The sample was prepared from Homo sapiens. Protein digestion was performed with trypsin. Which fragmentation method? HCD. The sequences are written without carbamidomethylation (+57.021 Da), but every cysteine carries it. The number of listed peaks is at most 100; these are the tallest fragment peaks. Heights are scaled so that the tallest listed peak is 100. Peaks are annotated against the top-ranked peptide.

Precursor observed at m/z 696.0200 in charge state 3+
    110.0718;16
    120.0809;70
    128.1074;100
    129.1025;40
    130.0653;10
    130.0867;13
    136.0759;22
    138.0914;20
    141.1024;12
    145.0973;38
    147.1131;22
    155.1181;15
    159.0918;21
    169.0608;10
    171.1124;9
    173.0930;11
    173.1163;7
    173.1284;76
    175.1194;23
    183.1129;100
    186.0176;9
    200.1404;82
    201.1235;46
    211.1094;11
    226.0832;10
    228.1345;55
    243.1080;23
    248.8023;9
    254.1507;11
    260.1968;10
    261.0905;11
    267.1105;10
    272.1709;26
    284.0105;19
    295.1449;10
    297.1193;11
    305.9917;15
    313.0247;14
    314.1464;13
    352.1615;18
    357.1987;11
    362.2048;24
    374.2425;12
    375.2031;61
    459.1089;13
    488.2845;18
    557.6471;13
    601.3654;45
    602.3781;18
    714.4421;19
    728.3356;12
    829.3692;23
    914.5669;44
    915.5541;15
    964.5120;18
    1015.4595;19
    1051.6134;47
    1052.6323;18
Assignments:
- 183.11: b2-H2O
- 173.13: a2
- 1051.61: y9
- 201.12: b2
- 601.37: y5
- 914.57: y8
- 129.10: y1-H2O
- 147.11: y1
- 714.44: y6
- 488.28: y4
- 110.07: immonium H
- 130.09: y1-NH3
- 314.15: internal ANQ
- 374.24: y3
- 254.15: b3-H2O
- 260.20: y2
Top candidate: VTANQMEMEHSLILNNLK picked at isotope +1
Estimated probability: 65%
Alternatives: VTAN[+0.9840]QMEMEHSLILNNLK - 15%; VTANQ[+0.9840]MEMEHSLILNNLK - 10%
From protein: Divergent protein kinase domain 1A (DIPK1A, Q5T7M9); Location: 398-415; Species: Homo sapiens; Observed mass: 2085.038 Da (M+1 peak)